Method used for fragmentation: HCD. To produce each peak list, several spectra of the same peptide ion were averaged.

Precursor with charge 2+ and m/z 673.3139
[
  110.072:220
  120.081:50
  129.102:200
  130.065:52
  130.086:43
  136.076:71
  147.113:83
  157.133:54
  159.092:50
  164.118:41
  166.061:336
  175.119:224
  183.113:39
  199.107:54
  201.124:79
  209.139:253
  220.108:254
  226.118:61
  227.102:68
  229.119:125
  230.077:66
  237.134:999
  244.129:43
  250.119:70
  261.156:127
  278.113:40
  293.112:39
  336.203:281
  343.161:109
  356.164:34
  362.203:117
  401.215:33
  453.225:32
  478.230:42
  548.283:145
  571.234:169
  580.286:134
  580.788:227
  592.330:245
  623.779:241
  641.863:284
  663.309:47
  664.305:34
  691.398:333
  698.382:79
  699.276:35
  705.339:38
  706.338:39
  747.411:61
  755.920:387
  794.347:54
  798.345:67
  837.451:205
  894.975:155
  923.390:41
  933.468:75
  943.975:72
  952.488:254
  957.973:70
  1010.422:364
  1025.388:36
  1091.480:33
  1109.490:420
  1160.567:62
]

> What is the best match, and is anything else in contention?
VHVSEMDWTNK (prob. 0.99)

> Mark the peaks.
147.11 -> y1, 261.16 -> y2, 362.20 -> y3, 548.28 -> y4, 663.31 -> y5, 794.35 -> y6, 923.39 -> y7, 1010.42 -> y8, 1109.49 -> y9, 623.78 -> y10²⁺, 237.13 -> b2, 336.20 -> b3, 798.35 -> b7, 129.10 -> y1-H2O, 130.09 -> y1-NH3, 244.13 -> y2-NH3, 1091.48 -> y9-H2O, 209.14 -> a2, 664.31 -> prec-H2O²⁺, 110.07 -> immonium H, 159.09 -> immonium W

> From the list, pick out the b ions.
b2, b3 and b7.